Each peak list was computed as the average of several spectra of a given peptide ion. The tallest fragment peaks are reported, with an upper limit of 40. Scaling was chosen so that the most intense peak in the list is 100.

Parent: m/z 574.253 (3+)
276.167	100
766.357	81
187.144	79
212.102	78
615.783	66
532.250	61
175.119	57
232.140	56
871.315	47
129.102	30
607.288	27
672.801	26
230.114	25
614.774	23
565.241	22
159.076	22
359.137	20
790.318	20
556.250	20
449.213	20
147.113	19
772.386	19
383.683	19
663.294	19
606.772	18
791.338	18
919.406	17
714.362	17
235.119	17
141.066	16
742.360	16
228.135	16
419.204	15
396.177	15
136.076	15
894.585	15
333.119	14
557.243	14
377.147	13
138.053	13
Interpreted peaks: 141.066 (b2-H2O) | 159.076 (b2) | 175.119 (y1) | 212.102 (b3-H2O) | 230.114 (b3) | 232.140 (y2) | 235.119 (int(PH)) | 333.119 (int(AM[Oxidation]N)) | 359.137 (b4-H2O) | 377.147 (b4) | 383.683 (y8^2) | 532.250 (y6) | 606.772 (y12-H2O^2) | 615.783 (y12^2) | 672.801 (y13^2) | 766.357 (y8) | 919.406 (y9)
Proposed peptide: GTAM[Oxidation]NPVDH[Oxidation]PHGGGEGR (confidence 0.90); alternatively GTAM[Oxidation]NP[Oxidation]VDHPHGGGEGR (confidence 0.10)
Too few site-determining ions to place the modification firmly.
Mods: oxidation on M4 and oxidation on H9; Elemental formula: C68H105N25O26S; Monoisotopic mass: 1719.7383 Da; Matched intensity: 50%; Protein's organism: Escherichia coli

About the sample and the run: Taxon: Escherichia coli. MS2 fragmentation method: HCD.